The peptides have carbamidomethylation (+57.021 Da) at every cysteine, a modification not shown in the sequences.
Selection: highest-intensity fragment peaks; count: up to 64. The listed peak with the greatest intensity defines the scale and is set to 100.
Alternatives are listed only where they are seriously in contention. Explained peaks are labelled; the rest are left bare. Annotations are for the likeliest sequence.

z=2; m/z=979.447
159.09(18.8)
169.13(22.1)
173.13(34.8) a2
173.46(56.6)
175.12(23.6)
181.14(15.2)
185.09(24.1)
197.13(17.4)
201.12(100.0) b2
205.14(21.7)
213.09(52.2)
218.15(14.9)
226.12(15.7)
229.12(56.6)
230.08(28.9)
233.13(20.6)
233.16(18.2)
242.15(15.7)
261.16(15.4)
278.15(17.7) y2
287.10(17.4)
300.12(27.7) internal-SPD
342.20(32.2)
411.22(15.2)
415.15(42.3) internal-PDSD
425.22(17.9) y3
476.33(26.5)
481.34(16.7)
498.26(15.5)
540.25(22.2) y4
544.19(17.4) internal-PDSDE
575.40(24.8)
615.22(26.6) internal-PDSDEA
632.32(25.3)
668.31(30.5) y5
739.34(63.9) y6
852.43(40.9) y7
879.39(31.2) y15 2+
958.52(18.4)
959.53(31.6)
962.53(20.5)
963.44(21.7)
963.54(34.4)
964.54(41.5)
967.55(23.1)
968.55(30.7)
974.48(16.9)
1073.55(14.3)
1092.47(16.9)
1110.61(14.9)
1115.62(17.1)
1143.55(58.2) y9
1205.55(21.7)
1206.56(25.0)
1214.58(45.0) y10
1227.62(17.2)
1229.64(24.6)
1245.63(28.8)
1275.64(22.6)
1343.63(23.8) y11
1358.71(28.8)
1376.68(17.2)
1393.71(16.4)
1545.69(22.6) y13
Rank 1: ISPDSDEAYQLAQDFMK
Probability: 99%
PTMs: none | Elemental formula: C85H128N20O31S | Matched intensity: 36% | Bonds covered: 11 of 16 | Precursor neutral mass: 1956.879 Da | Order not fixed by the main ion series: I1-S2, P3-D4, S5-D6, Y9-Q10, M16-K17

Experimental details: The protein sample was treated with trypsin for digestion. Instrument: Orbitrap Fusion, HCD.